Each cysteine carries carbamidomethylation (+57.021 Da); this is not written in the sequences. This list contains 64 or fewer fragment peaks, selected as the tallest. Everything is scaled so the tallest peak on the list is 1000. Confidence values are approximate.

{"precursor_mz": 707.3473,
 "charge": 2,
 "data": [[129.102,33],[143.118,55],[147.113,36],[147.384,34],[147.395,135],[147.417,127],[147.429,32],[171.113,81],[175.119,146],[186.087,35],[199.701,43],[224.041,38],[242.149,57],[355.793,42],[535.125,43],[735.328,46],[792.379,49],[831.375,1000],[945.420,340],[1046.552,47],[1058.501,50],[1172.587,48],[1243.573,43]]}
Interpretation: GLANLNPGWNSDR - high
PTMs: none; Molecular formula: C60H92N20O20; Theoretical neutral mass: 1412.6797 Da; Matched intensity: 71%; Cleavages seen: 6 of 12; Protein match: Peroxidase-like isoform X1 (LOC113496802, A0A7E5VUD9); Residues: 463-475; Species: Trichoplusia ni; Neutral mass: 1412.680 Da
Annotated peaks: y1 = 175.119; y7 = 831.375; y8 = 945.420; y9 = 1058.501; y11 = 1243.573; b2 = 171.113; b3 = 242.149; a2 = 143.118; internal AN = 186.087

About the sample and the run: The study covers Spodoptera frugiperda and Trichoplusia ni. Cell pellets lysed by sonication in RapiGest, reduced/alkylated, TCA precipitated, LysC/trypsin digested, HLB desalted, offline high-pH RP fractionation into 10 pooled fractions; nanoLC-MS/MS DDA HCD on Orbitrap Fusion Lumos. Recorded for this sample: strain: High Five; material: cells; extract: tryptic peptides, high pH reversed-phase prefractionated; method: MaxQuant Andromeda peak list, HCD FTMS. Proteins were subjected to digestion with trypsin. Fragments with a clear isotope pattern were recalculated as singly charged ions.